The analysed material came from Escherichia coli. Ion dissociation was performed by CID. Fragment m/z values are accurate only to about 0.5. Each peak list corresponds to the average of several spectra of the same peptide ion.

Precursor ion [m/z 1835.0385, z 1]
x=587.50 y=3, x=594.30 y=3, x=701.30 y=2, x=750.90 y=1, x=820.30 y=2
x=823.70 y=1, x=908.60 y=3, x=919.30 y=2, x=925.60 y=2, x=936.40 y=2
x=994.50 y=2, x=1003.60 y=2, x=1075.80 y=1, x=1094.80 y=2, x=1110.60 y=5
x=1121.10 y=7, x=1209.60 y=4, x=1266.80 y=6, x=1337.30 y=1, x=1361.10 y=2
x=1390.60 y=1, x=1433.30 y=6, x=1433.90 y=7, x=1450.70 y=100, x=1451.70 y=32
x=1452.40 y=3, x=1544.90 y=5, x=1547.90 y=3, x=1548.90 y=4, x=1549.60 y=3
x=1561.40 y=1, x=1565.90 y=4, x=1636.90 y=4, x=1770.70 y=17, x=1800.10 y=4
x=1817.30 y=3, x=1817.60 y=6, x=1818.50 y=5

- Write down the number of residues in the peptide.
  18 residues.

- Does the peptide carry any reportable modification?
  None to report.

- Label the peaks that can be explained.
  y10+ at 1110.60 | y12+ at 1266.80 | y14+ at 1450.70 | y15+ at 1565.90 | y16+ at 1636.90 | b11-H2O+ at 1003.60 | y14+ isotope at 1451.70

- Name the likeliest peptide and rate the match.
  VVADIAGVPAQINIAEVR
Posterior probability: 99%

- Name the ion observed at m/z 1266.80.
  m/z 1266.80 is labelled y12+, which refers to the last 12 residues (GVPAQINIAEVR), charge 1+.

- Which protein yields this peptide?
  Small ribosomal subunit protein uS3 (rpsC, P0A7V3), residues 90 to 107.

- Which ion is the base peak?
  It is y14+ at m/z 1450.70: the last 14 residues (IAGVPAQINIAEVR), charge 1+.

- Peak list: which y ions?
  y10, y12, y14, y15 and y16.